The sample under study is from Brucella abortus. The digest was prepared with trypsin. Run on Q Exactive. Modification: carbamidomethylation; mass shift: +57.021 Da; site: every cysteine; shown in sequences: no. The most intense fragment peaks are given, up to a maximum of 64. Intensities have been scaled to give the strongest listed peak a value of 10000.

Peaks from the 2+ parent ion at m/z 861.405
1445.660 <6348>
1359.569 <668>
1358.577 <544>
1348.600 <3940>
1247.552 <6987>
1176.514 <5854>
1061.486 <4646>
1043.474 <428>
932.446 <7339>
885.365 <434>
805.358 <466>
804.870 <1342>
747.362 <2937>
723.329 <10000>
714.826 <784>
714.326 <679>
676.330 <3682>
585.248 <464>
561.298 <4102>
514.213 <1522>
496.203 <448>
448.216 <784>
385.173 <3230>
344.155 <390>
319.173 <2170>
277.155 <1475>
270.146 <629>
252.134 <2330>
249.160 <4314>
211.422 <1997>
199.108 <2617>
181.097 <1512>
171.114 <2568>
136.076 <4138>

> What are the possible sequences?
LYPTADEANADLESGR
Conf.: confident, 99%
Also possible: n/a

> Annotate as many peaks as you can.
ion	m/z
y3 +SGR	319.173
y4 +E	448.216
y5 +L	561.298
y6 +D	676.330
y7 +A	747.362
y9 +AN	932.446
y10 +E	1061.486
y11 +D	1176.514
y12 +A	1247.552
y13 +T	1348.600
y14 +P	1445.660
y14 2+	723.329
b2 +LY	277.155
y10-H2O	1043.474
y14-H2O 2+	714.326
a2	249.160
int. PT-CO	171.114
int. PT-H2O	181.097
int. PT	199.108
int. PTA-H2O	252.134
int. PTA	270.146
int. PTAD	385.173
int. PTADE	514.213
int. PTADEA	585.248
imm(Y)	136.076
y14-H2O 2+ 13C	714.826

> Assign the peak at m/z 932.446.
You are looking at y9 at m/z 932.446, which corresponds to the last 9 residues (ANADLESGR), charge 1+.

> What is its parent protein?
Amino acid ABC transporter, periplasmic amino acid-binding protein (BruAb2_0594, Q578C7), residues 165 to 180.

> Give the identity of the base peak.
That's y14 2+ at m/z 723.329, in other words the last 14 residues (PTADEANADLESGR), charge 2+.

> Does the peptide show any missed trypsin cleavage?
Zero missed sites.